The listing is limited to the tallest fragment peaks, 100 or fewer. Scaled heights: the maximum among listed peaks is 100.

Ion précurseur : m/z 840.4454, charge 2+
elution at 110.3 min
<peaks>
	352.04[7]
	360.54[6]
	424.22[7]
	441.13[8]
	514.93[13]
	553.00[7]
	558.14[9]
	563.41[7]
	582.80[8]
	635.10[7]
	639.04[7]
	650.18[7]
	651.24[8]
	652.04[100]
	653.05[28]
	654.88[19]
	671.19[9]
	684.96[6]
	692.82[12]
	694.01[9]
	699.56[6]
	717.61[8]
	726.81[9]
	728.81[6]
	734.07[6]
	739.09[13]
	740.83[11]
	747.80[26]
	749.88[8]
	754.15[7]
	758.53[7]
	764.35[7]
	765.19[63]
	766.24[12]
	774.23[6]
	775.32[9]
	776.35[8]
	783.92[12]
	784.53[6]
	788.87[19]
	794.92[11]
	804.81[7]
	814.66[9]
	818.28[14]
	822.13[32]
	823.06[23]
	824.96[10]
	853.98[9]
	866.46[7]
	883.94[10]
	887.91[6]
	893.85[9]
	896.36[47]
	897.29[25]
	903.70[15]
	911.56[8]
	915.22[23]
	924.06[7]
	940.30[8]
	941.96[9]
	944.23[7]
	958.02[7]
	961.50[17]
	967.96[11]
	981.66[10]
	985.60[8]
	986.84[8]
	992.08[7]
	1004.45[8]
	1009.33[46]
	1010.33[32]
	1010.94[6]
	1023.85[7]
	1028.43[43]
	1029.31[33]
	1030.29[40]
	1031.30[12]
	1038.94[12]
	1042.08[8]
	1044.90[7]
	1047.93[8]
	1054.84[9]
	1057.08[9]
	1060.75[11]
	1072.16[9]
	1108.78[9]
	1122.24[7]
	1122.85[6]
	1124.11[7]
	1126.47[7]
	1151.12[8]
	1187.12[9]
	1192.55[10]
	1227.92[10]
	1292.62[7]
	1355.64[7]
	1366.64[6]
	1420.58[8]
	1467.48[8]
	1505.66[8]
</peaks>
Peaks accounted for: 441.13 y3+ +MYK | 652.04 y5+ +PN | 765.19 y6+ +I | 896.36 y7+ +M | 1009.33 y8+ +L | 1292.62 y11+ +GLL | 1420.58 y12+ +Q | 558.14 b6+ | 671.19 b7+ +L | 915.22 b9+ +LM | 1028.43 b10+ +I | 635.10 y5-NH3+ | 1505.66 a14+ | 653.05 y5+ M+1 | 1010.33 y8+ M+1 | 1029.31 b10+ M+1
Plausible peptides:
* TASQGLLLMIPNMYK, 80%
* TASQGLLLMLPNMYK, 20%
Mass alone cannot separate the I and L versions.

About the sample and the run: Digested with trypsin. Recorded with CID fragmentation (instrument: Orbitrap Fusion Lumos). Expect fragment mass errors of up to 0.5 m/z.